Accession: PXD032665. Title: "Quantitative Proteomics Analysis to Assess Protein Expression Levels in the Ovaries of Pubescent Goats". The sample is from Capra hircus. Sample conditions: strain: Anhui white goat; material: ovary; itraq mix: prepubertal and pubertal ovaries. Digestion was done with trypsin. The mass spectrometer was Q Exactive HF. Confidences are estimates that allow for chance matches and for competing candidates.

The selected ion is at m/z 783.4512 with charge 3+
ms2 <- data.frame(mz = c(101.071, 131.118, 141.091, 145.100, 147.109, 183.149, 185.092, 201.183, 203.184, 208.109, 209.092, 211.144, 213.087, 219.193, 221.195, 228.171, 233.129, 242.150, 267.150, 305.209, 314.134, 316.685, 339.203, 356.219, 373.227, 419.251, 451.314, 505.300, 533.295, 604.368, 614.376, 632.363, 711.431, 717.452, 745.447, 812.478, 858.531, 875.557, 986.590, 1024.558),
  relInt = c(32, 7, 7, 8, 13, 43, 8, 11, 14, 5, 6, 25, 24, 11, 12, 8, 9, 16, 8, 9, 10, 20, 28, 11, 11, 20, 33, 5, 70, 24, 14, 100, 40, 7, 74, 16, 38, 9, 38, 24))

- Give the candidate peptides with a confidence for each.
  (itraq8)-NNVILQPLQPDTPYK(itraq8) (firm)

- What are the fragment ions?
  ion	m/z
Imm-Q	101.07
internal PL-CO	183.15
internal PD-CO	185.09
internal PL	211.14
internal PD	213.09
internal LQ	242.15
intact tag	305.21
internal PDT	314.13
internal LQP	339.20
y3²⁺	356.22
b1	419.25
y1	451.31
a2	505.30
b2	533.30
a3	604.37
y2	614.38
b3	632.36
y3	711.43
a4	717.45
b4	745.45
y4	812.48
b5	858.53
b6	986.59
y6	1024.56

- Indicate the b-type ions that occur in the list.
  b1, b2, b3, b4, b5 and b6.

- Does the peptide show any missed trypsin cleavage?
  None were missed.